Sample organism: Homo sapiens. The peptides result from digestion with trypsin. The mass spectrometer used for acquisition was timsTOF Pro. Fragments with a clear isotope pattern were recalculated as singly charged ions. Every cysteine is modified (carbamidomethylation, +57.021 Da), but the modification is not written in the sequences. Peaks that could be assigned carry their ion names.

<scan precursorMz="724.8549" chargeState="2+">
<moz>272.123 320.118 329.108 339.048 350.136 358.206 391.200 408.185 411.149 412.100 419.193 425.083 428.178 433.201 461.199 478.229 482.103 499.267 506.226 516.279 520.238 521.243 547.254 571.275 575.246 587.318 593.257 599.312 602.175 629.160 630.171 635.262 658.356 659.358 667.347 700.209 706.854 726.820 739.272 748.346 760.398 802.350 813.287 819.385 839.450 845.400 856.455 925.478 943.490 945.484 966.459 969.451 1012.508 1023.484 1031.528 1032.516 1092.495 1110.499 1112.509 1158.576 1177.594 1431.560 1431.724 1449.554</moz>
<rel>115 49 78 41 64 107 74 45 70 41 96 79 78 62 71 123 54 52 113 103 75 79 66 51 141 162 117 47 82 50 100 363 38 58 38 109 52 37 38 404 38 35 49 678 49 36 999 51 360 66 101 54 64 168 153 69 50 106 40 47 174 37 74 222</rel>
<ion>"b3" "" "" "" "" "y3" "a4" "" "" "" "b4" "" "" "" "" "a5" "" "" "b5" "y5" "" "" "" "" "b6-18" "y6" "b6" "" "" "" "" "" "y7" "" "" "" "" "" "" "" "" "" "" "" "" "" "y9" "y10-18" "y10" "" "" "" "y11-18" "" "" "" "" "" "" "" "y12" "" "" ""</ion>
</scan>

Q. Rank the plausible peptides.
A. GN[Deamidated]VFSSPTAAGTPNK
Probability correct: 95%

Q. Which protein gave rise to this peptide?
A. Caldesmon (CALD1, Q05682), residues 719 to 733.

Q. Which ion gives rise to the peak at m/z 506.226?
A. The peak at m/z 506.226 belongs to b5, i.e. the first 5 residues (GNVFS), charge 1+.